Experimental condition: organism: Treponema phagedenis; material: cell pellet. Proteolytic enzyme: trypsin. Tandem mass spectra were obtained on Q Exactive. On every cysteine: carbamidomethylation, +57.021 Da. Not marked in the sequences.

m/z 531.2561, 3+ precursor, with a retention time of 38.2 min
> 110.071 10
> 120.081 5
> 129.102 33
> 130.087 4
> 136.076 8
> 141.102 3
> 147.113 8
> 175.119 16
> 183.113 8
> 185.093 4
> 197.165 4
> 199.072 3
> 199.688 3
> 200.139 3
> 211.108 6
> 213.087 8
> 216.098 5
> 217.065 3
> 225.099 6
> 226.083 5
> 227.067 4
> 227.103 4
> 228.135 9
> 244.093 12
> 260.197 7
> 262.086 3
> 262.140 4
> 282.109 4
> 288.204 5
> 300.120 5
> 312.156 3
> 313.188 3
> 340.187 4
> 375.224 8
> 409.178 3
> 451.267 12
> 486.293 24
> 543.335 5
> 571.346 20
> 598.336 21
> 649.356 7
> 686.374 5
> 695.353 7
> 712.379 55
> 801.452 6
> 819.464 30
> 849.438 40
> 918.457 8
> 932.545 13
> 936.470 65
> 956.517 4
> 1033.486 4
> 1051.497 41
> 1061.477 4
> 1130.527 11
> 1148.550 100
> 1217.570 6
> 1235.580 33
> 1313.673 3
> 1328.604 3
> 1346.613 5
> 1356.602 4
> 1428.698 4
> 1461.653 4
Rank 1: INESPDSHNFYLR (confident)
PTMs: none | Formula: C70H102N20O23 | Error: +2.4 ppm | Explained intensity: 67% | Bond coverage: 11 of 12 | From protein: Beta-galactosidase (lacZ, A0A0B7GXG2) | Protein positions: 394-406 | Neutral mass: 1590.746 Da
Assignments:
  110.071 Imm-H
  120.081 Imm-F
  136.076 Imm-Y
  175.119 y(1)
  185.093 internal SP
  200.139 a(2)
  211.108 b(2)-NH3
  213.087 internal PD
  216.098 internal NE-CO
  225.099 internal SH
  226.083 internal NE-H2O
  228.135 b(2)
  244.093 internal NE
  282.109 internal SPD-H2O
  288.204 y(2)
  300.120 internal SPD
  451.267 y(3)
  598.336 y(4)
  695.353 y(5)-NH3
  712.379 y(5)
  849.438 y(6)
  918.457 y(7)-H2O
  936.470 y(7)
  1033.486 y(8)-H2O
  1051.497 y(8)
  1148.550 y(9)
  1217.570 y(10)-H2O
  1235.580 y(10)
  1346.613 y(11)-H2O
  1461.653 y(12)-NH3
Another precursor seems to contribute: KIGIYPELK, charge 2, m/z 530.82; its peaks: y(1) 147.113, y(2) 260.197, y(4) 486.293, y(5) 649.356, b(7) 801.452, y(7) 819.464, y(8) 932.545